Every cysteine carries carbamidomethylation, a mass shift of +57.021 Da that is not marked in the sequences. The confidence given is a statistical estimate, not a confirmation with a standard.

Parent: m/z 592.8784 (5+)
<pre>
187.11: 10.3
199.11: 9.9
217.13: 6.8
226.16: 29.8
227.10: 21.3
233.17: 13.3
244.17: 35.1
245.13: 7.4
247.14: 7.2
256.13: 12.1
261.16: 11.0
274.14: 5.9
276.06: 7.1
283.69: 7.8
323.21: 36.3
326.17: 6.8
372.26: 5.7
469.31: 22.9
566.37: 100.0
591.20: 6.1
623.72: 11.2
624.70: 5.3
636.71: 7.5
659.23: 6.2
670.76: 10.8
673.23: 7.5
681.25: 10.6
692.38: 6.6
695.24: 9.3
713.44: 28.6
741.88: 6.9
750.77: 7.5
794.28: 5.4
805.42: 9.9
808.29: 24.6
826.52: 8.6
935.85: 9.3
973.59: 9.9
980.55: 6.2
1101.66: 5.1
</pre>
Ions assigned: VS internal 187.11, FP-28 internal 217.13, y2-18 226.16, FI-28 internal 233.17, y2 244.17, FP internal 245.13, VF internal 247.14, VSS-18 internal 256.13, FI internal 261.16, VSS internal 274.14, b2 276.06, y5^2+ 283.69, PPK internal 323.21, y3 372.26, y4 469.31, y5 566.37, y6 713.44, y14^2+ 805.42, b13^2+ 808.29, y7 826.52, b16-18^2+ 935.85, y8 973.59
Best match: DCGCKPCICTVPEVSSVFIFPPKPK with a potassium ion in place of a proton (+37.956 Da); the site is not settled, 0.40

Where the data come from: Digest: trypsin. Instrument used: Q Exactive. Fragmentation used: HCD.